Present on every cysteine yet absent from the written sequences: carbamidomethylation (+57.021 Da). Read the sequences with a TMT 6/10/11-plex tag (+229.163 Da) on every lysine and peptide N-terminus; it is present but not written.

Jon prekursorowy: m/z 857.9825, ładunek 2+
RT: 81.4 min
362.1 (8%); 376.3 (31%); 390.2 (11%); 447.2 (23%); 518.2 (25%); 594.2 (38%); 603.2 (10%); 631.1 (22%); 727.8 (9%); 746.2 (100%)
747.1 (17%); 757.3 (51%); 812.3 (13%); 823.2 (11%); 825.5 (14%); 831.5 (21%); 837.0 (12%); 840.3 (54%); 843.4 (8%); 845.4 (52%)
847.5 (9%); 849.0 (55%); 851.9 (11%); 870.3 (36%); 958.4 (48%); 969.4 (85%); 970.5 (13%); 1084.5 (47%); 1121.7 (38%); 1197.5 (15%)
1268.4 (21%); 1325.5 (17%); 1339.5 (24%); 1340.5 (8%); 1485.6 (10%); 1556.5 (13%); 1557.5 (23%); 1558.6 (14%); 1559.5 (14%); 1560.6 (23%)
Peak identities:
  746.2 b4
  969.4 y6
  849.0 precursor-H2O²⁺
  845.4 b5
  757.3 y4
  958.4 b6
  1084.5 y7
  1121.7 b7
  594.2 y3
  870.3 y5
  376.3 y1
  518.2 b2
  1339.5 b9
  447.2 y2
  631.1 b3
  1268.4 b8
  1325.5 y9
  747.1 b4 M+1
  1197.5 y8
  970.5 y6 M+1
  390.2 b1
  603.2 a3
  362.1 a1
  1340.5 b9 M+1
Proposed sequence: CQIDVLYFAK
Reliability: firm, 99%
Formula: C74[13C]8H129N15[15N]2O20S | Bond coverage: 9 of 9 | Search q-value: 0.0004 | Protein match: Molybdopterin synthase sulfur carrier subunit (Mocs2, Q9Z224) | Location: 5-14 | Neutral mass: 1713.950 Da

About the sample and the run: Organism(s): Mus musculus. Enzyme: trypsin. Fragmentation method: CID. Fragment tolerance: 0.5 m/z.